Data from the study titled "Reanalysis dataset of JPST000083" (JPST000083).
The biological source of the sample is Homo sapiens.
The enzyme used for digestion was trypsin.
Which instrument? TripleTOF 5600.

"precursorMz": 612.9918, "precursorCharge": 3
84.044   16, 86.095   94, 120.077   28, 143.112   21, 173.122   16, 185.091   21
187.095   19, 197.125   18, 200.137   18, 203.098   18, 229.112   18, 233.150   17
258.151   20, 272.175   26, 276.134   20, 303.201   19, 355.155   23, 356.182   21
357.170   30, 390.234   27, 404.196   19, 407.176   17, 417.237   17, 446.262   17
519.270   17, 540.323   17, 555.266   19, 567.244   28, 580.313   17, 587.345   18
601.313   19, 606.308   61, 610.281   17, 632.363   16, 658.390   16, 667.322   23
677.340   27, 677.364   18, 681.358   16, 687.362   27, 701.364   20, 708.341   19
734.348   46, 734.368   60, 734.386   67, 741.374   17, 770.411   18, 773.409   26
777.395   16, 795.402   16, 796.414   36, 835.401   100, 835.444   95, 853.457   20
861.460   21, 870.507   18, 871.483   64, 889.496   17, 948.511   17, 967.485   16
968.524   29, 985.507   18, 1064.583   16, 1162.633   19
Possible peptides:
1. GLIQQFTTITGASESVGK (prob. 0.99)
PTMs: none
Calculated mass: 1835.9629 Da
Precursor mass error: -5.1 ppm
Matched intensity: 32%
Cleavages seen: 10 of 17
Protein match: UBX domain-containing protein 7 (UBXN7, O94888)
Residues: 15-32
Protein's organism: Homo sapiens
Neutral mass: 1835.954 Da
Order not shown by the fragments: G1-I3, F6-T8, V16-K18
Matched peaks: imm. E-H2O (84.044); imm. L/I (86.095); y3 (303.201); y4 (390.234); y5 (519.270); b5 (540.323); y6 (606.308); y7 (677.340); y8 (734.368); b7-H2O (770.411); y15 2+ (777.395); y9 (835.401); b8-H2O (871.483); y10 (948.511)